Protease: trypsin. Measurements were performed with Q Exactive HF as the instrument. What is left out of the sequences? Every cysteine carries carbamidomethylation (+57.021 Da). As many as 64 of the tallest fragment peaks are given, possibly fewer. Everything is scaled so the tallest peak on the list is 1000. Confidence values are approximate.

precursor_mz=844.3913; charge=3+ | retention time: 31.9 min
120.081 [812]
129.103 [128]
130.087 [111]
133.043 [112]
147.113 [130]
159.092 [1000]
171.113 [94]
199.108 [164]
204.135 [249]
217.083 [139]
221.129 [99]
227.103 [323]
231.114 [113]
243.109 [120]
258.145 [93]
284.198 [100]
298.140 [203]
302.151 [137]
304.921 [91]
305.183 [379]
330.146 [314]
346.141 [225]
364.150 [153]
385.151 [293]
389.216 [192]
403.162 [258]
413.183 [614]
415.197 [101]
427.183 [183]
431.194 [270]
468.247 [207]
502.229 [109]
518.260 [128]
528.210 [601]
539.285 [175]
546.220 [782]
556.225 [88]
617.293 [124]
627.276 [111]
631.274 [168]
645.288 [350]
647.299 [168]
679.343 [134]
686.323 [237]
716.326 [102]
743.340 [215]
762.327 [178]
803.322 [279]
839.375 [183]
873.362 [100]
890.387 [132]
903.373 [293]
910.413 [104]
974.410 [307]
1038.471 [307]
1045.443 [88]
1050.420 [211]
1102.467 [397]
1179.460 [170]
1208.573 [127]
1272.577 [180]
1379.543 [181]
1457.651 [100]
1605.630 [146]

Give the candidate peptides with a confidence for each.
[Gln->pyro-Glu]-QAFTDVATGSLGQGLGAACGM[Oxidation]AYTGK [0.99]

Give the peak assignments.
| m/z | ion |
|---|---|
| 120.081 | imm F |
| 546.220 | b5 |
| 413.183 | b4-H2O |
| 528.210 | b5-H2O |
| 1102.467 | y11 |
| 305.183 | y3 |
| 645.288 | b6 |
| 330.146 | b3 |
| 1038.471 | y11-CH4SO |
| 974.410 | y9 |
| 903.373 | y8 |
| 431.194 | b4 |
| 204.135 | y2 |
| 686.323 | y6 |
| 346.141 | int FTD-H2O |
| 743.340 | y7 |
| 468.247 | y4 |
| 839.375 | y8-CH4SO |
| 1272.577 | y13 |
| 539.285 | y5 |
| 364.150 | int FTD |
| 217.083 | int TD |
| 302.151 | a3 |
| 679.343 | y7-CH4SO |
| 147.113 | y1 |
| 129.103 | y1-H2O |
| 1208.573 | y13-CH4SO |
| 617.293 | a6 |
| 243.109 | int GQG |
| 133.043 | imm C(cam) |
| 627.276 | b6-H2O |
| 130.087 | y1-NH3 |
| 910.413 | y9-CH4SO |
| 716.326 | b7 |
| 1457.651 | y15 |
| 171.113 | int VA |
| 258.145 | int GSL |
| 1045.443 | y10 |

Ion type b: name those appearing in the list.
b3, b4, b5, b6 and b7.

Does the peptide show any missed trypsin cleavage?
None present.